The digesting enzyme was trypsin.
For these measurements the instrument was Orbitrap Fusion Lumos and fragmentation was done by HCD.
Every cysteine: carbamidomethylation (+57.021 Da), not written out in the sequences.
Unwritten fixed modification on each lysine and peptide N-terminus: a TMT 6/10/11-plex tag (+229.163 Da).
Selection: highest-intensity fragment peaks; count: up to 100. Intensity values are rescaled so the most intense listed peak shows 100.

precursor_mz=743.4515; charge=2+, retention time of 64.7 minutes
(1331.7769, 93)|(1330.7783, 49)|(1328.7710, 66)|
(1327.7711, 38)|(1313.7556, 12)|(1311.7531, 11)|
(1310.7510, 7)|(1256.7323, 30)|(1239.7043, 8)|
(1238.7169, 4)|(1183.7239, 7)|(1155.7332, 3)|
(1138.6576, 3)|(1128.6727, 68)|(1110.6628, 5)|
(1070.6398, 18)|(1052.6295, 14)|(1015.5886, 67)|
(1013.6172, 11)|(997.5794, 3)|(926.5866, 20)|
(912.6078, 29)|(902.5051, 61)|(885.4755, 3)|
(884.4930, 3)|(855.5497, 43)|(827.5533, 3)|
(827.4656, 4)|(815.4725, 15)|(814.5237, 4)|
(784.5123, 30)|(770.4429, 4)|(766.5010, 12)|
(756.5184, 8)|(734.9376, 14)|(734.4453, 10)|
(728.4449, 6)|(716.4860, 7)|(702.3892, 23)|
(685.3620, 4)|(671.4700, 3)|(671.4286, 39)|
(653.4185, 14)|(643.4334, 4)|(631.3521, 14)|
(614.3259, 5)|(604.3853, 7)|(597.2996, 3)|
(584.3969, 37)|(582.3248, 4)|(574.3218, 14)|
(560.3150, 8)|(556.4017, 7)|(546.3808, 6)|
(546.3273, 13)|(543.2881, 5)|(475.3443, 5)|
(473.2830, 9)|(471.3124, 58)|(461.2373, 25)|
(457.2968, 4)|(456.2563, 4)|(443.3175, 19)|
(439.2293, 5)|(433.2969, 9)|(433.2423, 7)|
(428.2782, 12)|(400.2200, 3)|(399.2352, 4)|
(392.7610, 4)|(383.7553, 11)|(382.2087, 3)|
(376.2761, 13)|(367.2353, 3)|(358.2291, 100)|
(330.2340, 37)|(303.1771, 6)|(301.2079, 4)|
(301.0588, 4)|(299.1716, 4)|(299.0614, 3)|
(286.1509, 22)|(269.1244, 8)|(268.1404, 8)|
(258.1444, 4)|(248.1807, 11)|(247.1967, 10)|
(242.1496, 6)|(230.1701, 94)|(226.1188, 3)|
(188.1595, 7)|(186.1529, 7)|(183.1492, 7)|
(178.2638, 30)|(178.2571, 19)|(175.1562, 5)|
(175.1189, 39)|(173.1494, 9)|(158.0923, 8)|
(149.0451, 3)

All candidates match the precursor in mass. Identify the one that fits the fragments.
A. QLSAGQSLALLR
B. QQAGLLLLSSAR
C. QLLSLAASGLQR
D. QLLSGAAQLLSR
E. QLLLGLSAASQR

C, QLLSLAASGLQR.

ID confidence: 99%
Assignments: 175.1189 y1; 303.1771 y2; 473.2830 y4; 560.3150 y5; 631.3521 y6; 702.3892 y7; 815.4725 y8; 902.5051 y9; 1015.5886 y10; 1128.6727 y11; 358.2291 b1; 471.3124 b2; 584.3969 b3; 671.4286 b4; 784.5123 b5; 855.5497 b6; 926.5866 b7; 1013.6172 b8; 1070.6398 b9; 1183.7239 b10; 158.0923 y1-NH3; 286.1509 y2-NH3; 399.2352 y3-NH3; 456.2563 y4-NH3; 543.2881 y5-NH3; 614.3259 y6-NH3; 685.3620 y7-NH3; 884.4930 y9-H2O; 885.4755 y9-NH3; 997.5794 y10-H2O; 1110.6628 y11-H2O; 653.4185 b4-H2O; 766.5010 b5-H2O; 1052.6295 b9-H2O; 330.2340 a1; 443.3175 a2; 556.4017 a3; 643.4334 a4; 756.5184 a5; 827.5533 a6; 1155.7332 a10; 734.4453 precursor-H2O++; 734.9376 precursor-NH3++; 242.1496 internal LQ; 258.1444 internal SGL; 299.1716 internal GLQ; 230.1701 cleaved tag